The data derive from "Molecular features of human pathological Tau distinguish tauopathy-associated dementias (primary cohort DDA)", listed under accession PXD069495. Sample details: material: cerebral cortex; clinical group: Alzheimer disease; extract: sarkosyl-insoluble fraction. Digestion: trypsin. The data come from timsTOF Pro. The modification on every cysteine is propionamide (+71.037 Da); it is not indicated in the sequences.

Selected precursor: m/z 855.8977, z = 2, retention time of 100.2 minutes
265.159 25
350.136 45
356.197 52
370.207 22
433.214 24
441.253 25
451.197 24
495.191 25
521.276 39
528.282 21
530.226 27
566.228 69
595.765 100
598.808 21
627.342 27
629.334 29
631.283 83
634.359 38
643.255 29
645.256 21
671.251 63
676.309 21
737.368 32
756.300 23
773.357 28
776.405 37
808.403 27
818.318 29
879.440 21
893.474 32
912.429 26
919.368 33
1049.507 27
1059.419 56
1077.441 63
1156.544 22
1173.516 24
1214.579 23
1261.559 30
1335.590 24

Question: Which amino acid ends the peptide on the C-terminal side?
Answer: Residue: phenylalanine (F).

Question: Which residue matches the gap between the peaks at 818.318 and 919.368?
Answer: Observed difference: 101.050. Matching residue: threonine (T). Residue mass: 101.048.

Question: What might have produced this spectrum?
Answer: YDAFCFTSALAGQVF, 99%

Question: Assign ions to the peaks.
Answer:
y2: 265.159
y5: 521.276
y6: 634.359
y9: 893.474
y11: 1214.579
b3: 350.136
b5: 671.251
b6: 818.318
b7: 919.368
b9: 1077.441
b11: 1261.559
y4-17: 433.214
b9-18: 1059.419
a5: 643.255
internal AGQV: 356.197
internal LAGQ: 370.207

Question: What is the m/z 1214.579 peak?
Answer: m/z 1214.579 is assigned as y11, that is, the last 11 residues (CFTSALAGQVF), charge 1+.

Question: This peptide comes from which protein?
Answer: Hyaluronan and proteoglycan link protein 2 (HAPLN2, Q9GZV7), residues 236 to 250.

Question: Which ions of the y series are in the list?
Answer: y2, y5, y6, y9 and y11.